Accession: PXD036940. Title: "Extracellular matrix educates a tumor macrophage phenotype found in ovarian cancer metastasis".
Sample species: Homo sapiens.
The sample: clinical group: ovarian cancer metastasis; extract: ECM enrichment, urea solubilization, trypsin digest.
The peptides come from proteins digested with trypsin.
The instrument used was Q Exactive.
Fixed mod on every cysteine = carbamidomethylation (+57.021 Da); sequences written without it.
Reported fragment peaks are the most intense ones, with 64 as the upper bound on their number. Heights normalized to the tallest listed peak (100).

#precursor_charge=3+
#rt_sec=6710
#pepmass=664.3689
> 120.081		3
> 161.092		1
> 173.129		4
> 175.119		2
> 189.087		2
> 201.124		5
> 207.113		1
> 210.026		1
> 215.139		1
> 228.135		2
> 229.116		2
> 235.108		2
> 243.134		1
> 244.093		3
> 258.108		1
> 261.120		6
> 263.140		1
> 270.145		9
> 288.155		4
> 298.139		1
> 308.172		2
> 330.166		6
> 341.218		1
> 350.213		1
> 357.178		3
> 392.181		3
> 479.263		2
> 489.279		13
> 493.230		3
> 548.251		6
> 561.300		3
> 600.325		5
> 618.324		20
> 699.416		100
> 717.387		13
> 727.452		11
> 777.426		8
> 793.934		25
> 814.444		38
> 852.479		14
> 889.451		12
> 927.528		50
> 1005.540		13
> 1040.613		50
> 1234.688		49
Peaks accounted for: 175.119 (y1), 489.279 (y5), 699.416 (y7), 350.213 (y7++), 927.528 (y9), 1040.613 (y10), 1234.688 (y12), 852.479 (y16++), 189.087 (b2), 288.155 (b3), 793.934 (y15-H2O++), 270.145 (b3-H2O), 161.092 (a2), 201.124 (internal ID-CO), 215.139 (internal EI-CO), 228.135 (internal VQ), 229.116 (internal ID), 243.134 (internal EI), 258.108 (internal QE), 308.172 (internal IGH), 357.178 (internal VQE), 479.263 (internal HLID)
Best match: TSVVQEIGHLIDPIATAAR
ID confidence: confident
Elemental formula: C87H147N25O28; Monoisotopic mass: 1990.0847 Da; Backbone bonds with an ion: 8 of 18; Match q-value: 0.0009; Organism: Homo sapiens; Stretches of unproven order: T1-S2, V4-I7, G8-H9, I11-D12, P13-I14, A15-A18